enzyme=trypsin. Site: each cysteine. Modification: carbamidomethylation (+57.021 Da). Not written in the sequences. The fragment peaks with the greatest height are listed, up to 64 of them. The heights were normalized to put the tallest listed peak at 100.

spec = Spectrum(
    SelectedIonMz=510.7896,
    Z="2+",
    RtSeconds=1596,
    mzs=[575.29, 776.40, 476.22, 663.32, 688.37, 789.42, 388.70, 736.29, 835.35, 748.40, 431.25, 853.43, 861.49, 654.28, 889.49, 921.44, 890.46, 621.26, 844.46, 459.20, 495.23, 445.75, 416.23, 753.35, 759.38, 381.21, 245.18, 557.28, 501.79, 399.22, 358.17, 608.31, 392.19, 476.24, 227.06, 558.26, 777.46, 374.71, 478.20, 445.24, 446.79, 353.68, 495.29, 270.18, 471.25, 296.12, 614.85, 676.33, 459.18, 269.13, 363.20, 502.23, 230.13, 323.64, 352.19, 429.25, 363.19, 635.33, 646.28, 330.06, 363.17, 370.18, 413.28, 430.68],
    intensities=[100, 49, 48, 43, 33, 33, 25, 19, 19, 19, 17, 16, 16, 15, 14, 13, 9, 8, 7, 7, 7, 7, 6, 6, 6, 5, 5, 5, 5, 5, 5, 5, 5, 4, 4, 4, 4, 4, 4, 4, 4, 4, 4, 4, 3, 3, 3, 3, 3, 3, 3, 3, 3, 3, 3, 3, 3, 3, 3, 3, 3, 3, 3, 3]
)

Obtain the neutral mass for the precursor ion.
In daltons, 1019.565, from (m/z − 1.00728) × 2.

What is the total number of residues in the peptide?
Residues: 9.

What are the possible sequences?
  DKNHPAILI (confidence 99%)

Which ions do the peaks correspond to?
245.18 -> y2; 323.64 -> b6-NH3++; 358.17 -> b3; 388.70 -> b7++; 445.24 -> b8++; 478.20 -> b4-NH3; 495.23 -> b4; 501.79 -> parent-H2O++; 646.28 -> b6-NH3; 663.32 -> b6; 748.40 -> a7; 759.38 -> b7-NH3; 776.40 -> b7; 777.46 -> y7; 861.49 -> a8; 889.49 -> b8

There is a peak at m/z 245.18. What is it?
The peak at m/z 245.18 is y2: the last 2 residues (LI), charge 1+.